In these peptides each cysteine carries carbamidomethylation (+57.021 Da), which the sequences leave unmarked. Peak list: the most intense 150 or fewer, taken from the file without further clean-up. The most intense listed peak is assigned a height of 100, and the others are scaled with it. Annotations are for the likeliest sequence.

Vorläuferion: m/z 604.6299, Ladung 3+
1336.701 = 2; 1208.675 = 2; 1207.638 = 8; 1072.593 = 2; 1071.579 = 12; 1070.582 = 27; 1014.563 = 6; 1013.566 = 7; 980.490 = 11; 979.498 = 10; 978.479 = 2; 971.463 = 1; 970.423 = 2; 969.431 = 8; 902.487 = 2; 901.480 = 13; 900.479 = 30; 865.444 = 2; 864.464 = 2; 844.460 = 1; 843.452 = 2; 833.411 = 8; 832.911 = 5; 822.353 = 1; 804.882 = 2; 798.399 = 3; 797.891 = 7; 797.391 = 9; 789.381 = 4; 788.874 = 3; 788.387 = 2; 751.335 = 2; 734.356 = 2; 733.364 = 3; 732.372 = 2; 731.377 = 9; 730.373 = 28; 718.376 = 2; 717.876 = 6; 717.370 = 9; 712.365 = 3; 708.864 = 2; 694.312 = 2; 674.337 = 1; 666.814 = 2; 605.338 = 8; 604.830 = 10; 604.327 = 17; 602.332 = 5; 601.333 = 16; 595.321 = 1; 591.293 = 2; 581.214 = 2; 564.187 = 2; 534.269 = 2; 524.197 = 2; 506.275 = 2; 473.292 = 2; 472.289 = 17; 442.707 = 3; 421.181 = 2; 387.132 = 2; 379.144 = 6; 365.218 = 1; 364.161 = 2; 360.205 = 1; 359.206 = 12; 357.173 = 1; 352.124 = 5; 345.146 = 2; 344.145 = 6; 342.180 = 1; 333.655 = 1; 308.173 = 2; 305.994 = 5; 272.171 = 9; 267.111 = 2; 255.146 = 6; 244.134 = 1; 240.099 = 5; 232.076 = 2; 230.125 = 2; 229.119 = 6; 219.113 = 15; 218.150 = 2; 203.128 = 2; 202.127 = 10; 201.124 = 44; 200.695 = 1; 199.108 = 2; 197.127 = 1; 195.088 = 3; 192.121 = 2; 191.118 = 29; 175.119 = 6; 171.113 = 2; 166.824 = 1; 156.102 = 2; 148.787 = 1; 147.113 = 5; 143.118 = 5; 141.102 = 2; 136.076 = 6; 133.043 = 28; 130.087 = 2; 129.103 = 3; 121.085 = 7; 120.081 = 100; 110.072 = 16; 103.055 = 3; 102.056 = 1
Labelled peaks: y1 +R 175.119; y2 +P 272.171; y3 +S 359.206; y4 +L 472.289; y5 +E 601.333; y6 +E 730.373; y7 +I 843.452; y8 +G 900.479; y9 +I 1013.566; y10 +G 1070.582; y11 +H 1207.638; y12 +E 1336.701; y13 2+ +P 717.370; y14 2+ +C 797.391; y15 2+ +A 832.911; b2 +FA 219.113; b3 +C 379.144; b9 969.431; y2-NH3 255.146; y3-NH3 342.180; y6-H2O 712.365; y6-NH3 2+ 357.173; y11-H2O 2+ 595.321; y13-NH3 2+ 708.864; y14-H2O 2+ 788.387; y14-NH3 2+ 788.874; a2 191.118; internal GI-CO 143.118; internal GI 171.113; internal HG 195.088; internal LS 201.124; internal AC 232.076; internal EH 267.111; internal HGI 308.173; internal PEH 364.161; internal CPE 387.132; internal PEHG 421.181; internal CPEH 524.197; internal PEHGI 534.269; internal PEHGIG 591.293; immonium E 102.056; immonium H 110.072; immonium F 120.081; immonium C(cam) 133.043; immonium F 13C 121.085; a2 13C 192.121; internal LS 13C 202.127; y4 13C 473.292; y5 13C 602.332; y13 2+ 13C 717.876; y13 2+ 13C2 718.376; y6 13C 731.377; y14-NH3 2+ 13C 789.381; y14 2+ 13C 797.891; y14 2+ 13C2 798.399; y15 2+ 13C 833.411; y7 13C 844.460; y8 13C 901.480; y8 13C2 902.487; y9 13C 1014.563; y10 13C 1071.579
Candidates, best first:
- FACPEHGIGIEELSPR	99%
Modifications: only the fixed ones | Chemical formula: C79H122N22O25S | Mass error: +0.4 ppm | Share of listed intensity explained: 78% | Bond coverage: 15 of 15 | From protein: UvrABC system protein A (uvrA, Q180Q9) | Position in protein: 249-264 | Taxon: Clostridioides difficile | Residues the ladder does not order: none

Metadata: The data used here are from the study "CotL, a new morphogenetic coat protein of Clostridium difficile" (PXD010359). The sample is from Clostridioides difficile 630. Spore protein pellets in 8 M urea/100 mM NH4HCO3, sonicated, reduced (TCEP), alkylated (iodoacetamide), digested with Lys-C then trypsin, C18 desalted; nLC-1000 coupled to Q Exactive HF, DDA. The sample: strain: 630; material: spores; extract: total spore proteins, urea 8 M. For digestion, trypsin was used. The peptide ions were fragmented by HCD; the mass spectrometer was Q Exactive HF.